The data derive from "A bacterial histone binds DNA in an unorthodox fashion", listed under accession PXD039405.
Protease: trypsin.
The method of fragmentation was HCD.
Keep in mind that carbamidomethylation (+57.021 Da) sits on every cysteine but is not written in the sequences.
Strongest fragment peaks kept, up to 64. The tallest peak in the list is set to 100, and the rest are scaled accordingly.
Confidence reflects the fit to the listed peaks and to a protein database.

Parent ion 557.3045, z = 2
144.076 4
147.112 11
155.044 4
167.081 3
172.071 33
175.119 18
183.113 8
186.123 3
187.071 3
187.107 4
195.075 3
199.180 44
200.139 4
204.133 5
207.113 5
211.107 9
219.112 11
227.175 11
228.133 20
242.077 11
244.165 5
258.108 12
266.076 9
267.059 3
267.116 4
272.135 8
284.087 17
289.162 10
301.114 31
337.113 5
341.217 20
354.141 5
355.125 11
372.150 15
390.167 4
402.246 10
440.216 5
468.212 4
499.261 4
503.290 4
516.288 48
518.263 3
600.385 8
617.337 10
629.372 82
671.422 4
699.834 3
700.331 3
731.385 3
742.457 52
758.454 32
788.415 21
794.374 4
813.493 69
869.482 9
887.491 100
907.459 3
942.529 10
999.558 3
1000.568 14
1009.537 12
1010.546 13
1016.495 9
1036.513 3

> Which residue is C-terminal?
Arginine [R].

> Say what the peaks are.
175.119 is y1 +R | 289.162 is y2 +N | 402.246 is y3 +L | 516.288 is y4 +N | 629.372 is y5 +I | 742.457 is y6 +L | 813.493 is y7 +A | 942.529 is y8 +E | 999.558 is y9 +G | 172.071 is b2 +NG | 301.114 is b3 +E | 372.150 is b4 +A | 272.135 is y2-NH3 | 499.261 is y4-NH3 | 155.044 is b2-NH3 | 284.087 is b3-NH3 | 354.141 is b4-H2O | 355.125 is b4-NH3 | 468.212 is b5-NH3 | 144.076 is a2 | 187.071 is int. GE | 200.139 is int. IN-CO | 228.133 is int. IN | 258.108 is int. GEA | 341.217 is int. LIN

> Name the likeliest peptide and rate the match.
{"NGEALINLNR": "near certain, 99%"}
Looks chimeric with: IIESAQLIAR (2+, m/z 557.34): 227.175 is b2 | 600.385 is y5 | 671.422 is y6 | 758.454 is y7 | 887.491 is y8